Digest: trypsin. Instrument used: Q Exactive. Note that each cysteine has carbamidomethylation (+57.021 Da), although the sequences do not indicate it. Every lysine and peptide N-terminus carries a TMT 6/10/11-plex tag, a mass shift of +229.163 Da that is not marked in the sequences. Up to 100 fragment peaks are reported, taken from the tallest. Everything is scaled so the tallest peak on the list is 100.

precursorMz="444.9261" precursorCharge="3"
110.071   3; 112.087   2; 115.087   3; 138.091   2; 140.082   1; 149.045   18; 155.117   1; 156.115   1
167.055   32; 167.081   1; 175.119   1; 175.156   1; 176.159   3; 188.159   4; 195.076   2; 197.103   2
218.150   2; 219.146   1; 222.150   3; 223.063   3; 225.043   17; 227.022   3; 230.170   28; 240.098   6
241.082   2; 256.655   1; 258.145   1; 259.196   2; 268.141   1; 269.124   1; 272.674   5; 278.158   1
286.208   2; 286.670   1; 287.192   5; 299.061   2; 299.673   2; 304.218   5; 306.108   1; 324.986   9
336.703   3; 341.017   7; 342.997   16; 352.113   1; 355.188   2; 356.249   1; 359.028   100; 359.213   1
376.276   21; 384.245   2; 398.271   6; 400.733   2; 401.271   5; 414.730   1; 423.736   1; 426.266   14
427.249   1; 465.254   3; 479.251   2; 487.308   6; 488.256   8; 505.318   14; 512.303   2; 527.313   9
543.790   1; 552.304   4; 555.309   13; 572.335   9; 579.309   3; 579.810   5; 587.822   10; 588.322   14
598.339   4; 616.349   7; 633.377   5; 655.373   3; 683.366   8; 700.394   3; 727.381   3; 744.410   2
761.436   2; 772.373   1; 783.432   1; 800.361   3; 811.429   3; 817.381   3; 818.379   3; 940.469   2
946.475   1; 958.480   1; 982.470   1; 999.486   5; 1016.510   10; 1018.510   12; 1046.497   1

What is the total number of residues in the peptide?
It contains 7 residues.

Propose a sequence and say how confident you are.
GREQQEK (0.99)

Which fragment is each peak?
{"112.087": "imm. R-NH3", "222.150": "b2(2+)", "230.170": "tag ion", "259.196": "a1", "278.158": "b3-NH3(2+)", "286.670": "b3(2+)", "287.192": "b1", "376.276": "y1", "414.730": "b5(2+)", "426.266": "b2-NH3", "479.251": "b6(2+)", "487.308": "y2-H2O", "505.318": "y2", "555.309": "b3-NH3", "572.335": "b3", "616.349": "y3-NH3", "633.377": "y3", "683.366": "b4-NH3", "700.394": "b4", "744.410": "y4-NH3", "761.436": "y4", "811.429": "b5-NH3", "940.469": "b6-NH3"}

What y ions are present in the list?
y1, y2, y3 and y4.

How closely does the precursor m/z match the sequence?
With a calculated m/z of 444.9260, the error comes to +0.1 ppm.

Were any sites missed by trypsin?
Missed after R2; count 1.

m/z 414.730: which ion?
Identity of m/z 414.730: b5(2+) - the first 5 residues (GREQQ), charge 2+.